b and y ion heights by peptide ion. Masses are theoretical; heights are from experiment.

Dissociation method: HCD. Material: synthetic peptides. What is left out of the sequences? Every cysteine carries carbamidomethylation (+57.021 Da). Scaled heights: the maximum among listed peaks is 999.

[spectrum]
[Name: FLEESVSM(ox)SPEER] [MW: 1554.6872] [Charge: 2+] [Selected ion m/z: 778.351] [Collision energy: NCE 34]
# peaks
    175.119(999) "y1"
    261.160(310) "b2"
    304.162(352) "y2"
    530.257(149) "y4"
    617.289(363) "y5"
    764.324(153) "y6"
    851.356(606) "y7"
    950.425(240) "y8"
    1037.457(438) "y9"
    1166.499(257) "y10"
    1295.542(243) "y11"

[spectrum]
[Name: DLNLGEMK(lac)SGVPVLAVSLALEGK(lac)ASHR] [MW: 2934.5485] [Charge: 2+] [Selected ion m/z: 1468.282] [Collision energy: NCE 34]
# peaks
    175.119(180) "y1"
    229.118(106) "b2"
    343.161(348) "b3"
    642.309(182) "b6"
    727.385(310) "y6"
    856.427(147) "y7"
    969.511(112) "y8"
    1040.548(263) "y9"
    1240.662(552) "y23++"
    1240.664(552) "y11"
    1339.733(163) "y12"
    1410.768(116) "y26++"
    1410.770(116) "y13"
    1523.854(179) "y14"
    1719.975(999) "y16"
    1876.065(165) "y18"
    1963.097(130) "y19"

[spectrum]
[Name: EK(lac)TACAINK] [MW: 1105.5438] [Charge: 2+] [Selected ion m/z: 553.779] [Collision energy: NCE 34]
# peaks
    147.113(601) "y1"
    261.156(999) "y2"
    330.166(298) "b2"
    374.240(306) "y3"
    423.705(298) "b7++"
    431.214(81) "b3"
    445.277(292) "y4"
    502.251(30) "b4"

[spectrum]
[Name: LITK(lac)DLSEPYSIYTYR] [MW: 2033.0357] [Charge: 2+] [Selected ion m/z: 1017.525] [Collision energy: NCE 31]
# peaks
    175.119(177) "y1"
    227.175(262) "b2"
    328.223(51) "b3"
    338.182(62) "y2"
    439.230(207) "y3"
    528.339(61) "b4"
    602.293(240) "y4"
    643.366(251) "b5"
    715.377(61) "y5"
    753.859(4) "y12++"
    756.450(82) "b6"
    802.409(104) "y6"
    843.482(33) "b7"
    853.917(6) "y13++"
    965.473(35) "y7"
    972.525(16) "b8"
    1062.526(999) "y8"
    1191.568(267) "y9"
    1232.641(5) "b10"
    1278.600(607) "y10"
    1391.684(220) "y11"
    1506.711(327) "y12"
    1706.827(53) "y13"
    1807.875(12) "y14"

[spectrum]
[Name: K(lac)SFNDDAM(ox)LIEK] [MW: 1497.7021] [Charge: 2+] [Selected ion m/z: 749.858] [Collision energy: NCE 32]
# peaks
    147.113(691) "y1"
    276.155(513) "y2"
    288.155(999) "b2"
    389.239(246) "y3"
    418.215(50) "y7++"
    435.224(255) "b3"
    475.729(37) "y8++"
    502.324(286) "y4"
    549.267(410) "b4"
    649.359(73) "y5"
    664.294(83) "b5"
    720.396(568) "y6"
    779.321(36) "b6"
    835.423(108) "y7"
    850.358(71) "b7"
    950.450(309) "y8"
    997.393(43) "b8"
    1064.493(281) "y9"
    1211.561(498) "y10"
    1223.561(37) "b10"
    1298.593(291) "y11"

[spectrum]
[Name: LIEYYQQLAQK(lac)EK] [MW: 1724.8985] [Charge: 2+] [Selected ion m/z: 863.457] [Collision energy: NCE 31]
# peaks
    147.113(416) "y1"
    227.175(999) "b2"
    276.155(367) "y2"
    356.218(831) "b3"
    476.271(728) "y3"
    519.281(84) "b4"
    604.320(295) "y9++"
    604.330(295) "y4"
    675.367(814) "y5"
    682.345(39) "b5"
    788.451(398) "y6"
    790.404(25) "b12++"
    916.510(394) "y7"
    938.462(123) "b7"
    1044.568(460) "y8"
    1051.546(7) "b8"
    1122.583(17) "b9"
    1207.632(573) "y9"
    1370.695(290) "y10"
    1499.738(135) "y11"
    1612.822(27) "y12"

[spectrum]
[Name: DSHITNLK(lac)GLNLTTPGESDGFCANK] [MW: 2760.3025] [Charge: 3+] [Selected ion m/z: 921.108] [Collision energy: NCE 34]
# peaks
    147.113(149) "y1"
    261.156(223) "y2"
    332.193(180) "y3"
    340.125(999) "b3"
    453.209(471) "b4"
    491.254(68) "b8++"
    492.223(19) "y4"
    519.764(143) "b9++"
    554.257(242) "b5"
    576.306(48) "b10++"
    633.328(22) "b11++"
    668.300(400) "b6"
    689.870(163) "b12++"
    696.313(89) "y6"
    740.394(23) "b13++"
    781.384(738) "b7"
    981.500(625) "b8"
    1038.521(734) "b9"
    1084.436(168) "y10"
    1151.605(316) "b10"
    1265.648(257) "b11"
    1378.733(116) "b12"

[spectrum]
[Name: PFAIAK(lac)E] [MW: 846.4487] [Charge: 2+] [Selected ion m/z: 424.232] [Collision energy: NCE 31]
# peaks
    148.060(655) "y1"
    245.128(409) "b2"
    302.171(45) "y5++"
    316.166(999) "b3"
    348.177(321) "y2"
    350.705(11) "b6++"
    419.214(53) "y3"
    429.250(514) "b4"
    500.287(471) "b5"
    532.298(13) "y4"
    700.403(352) "b6"
    750.403(3) "y6"

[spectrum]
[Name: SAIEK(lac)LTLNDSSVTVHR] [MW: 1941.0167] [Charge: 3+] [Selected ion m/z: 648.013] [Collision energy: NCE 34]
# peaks
    159.076(222) "b2"
    175.119(999) "y1"
    272.160(160) "b3"
    312.178(274) "y2"
    411.246(106) "y3"
    512.294(473) "y4"
    564.294(310) "y10++"
    611.362(161) "y5"
    698.394(276) "y6"
    785.426(391) "y7"
    884.460(119) "b16++"
    900.453(266) "y8"
    1014.496(484) "y9"
    1127.580(247) "y10"
    1228.628(367) "y11"
    1341.712(300) "y12"